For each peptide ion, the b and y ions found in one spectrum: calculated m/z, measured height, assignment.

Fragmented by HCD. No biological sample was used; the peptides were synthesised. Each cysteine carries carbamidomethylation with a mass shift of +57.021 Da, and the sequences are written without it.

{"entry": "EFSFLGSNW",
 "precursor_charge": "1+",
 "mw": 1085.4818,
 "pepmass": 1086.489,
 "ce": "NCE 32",
 "mass_to_charge": [205.097, 277.118, 319.140, 364.150, 463.194, 576.278, 624.303],
 "y": [25, 66, 63, 100, 29, 29, 22],
 "ann": ["y1", "b2", "y2", "b3", "y4", "y5", "b5"]}

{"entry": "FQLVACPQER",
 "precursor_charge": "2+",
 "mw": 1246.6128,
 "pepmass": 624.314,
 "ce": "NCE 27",
 "mass_to_charge": [175.119, 276.134, 389.218, 486.750, 488.287, 529.273, 550.779, 559.324, 689.304, 719.354, 760.341, 859.409, 972.493],
 "y": [3, 100, 48, 3, 8, 24, 2, 4, 31, 2, 90, 69, 95],
 "ann": ["y1", "b2", "b3", "y8^2+", "b4", "y4", "y9^2+", "b5", "y5", "b6", "y6", "y7", "y8"]}

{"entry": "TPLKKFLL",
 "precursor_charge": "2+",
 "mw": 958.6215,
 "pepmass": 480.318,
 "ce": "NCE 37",
 "mass_to_charge": [132.102, 199.108, 245.186, 312.192, 324.726, 358.229, 381.268, 414.771, 429.794, 440.287, 520.349, 568.382, 648.444, 715.450, 761.528, 828.534, 858.581],
 "y": [51, 44, 31, 14, 2, 4, 9, 7, 100, 12, 50, 10, 78, 14, 40, 4, 6],
 "ann": ["y1", "b2", "y2", "b3", "y5^2+", "b6^2+", "y6^2+", "b7^2+", "y7^2+", "b4", "y4", "b5", "y5", "b6", "y6", "b7", "y7"]}

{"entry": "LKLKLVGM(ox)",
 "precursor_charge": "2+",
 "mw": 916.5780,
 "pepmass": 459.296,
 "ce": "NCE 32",
 "mass_to_charge": [166.053, 223.075, 242.186, 322.143, 355.270, 402.754, 435.227, 483.365, 563.322, 596.449, 676.406, 695.518, 752.539, 804.501],
 "y": [47, 51, 34, 19, 20, 36, 15, 7, 25, 5, 100, 9, 7, 14],
 "ann": ["y1", "y2", "b2", "y3", "b3", "y7^2+", "y4", "b4", "y5", "b5", "y6", "b6", "b7", "y7"]}

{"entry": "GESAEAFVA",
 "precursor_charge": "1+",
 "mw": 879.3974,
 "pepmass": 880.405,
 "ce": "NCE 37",
 "mass_to_charge": [187.071, 189.123, 274.103, 345.140, 474.183, 545.220],
 "y": [100, 16, 59, 27, 14, 20],
 "ann": ["b2", "y2", "b3", "b4", "b5", "b6"]}

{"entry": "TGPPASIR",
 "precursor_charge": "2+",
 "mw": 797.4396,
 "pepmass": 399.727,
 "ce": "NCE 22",
 "mass_to_charge": [159.076, 256.129, 272.166, 320.692, 349.203, 446.272, 543.325, 640.378, 697.399],
 "y": [4, 3, 2, 100, 5, 2, 22, 8, 2],
 "ann": ["b2", "b3", "y5^2+", "y6^2+", "y7^2+", "y4", "y5", "y6", "y7"]}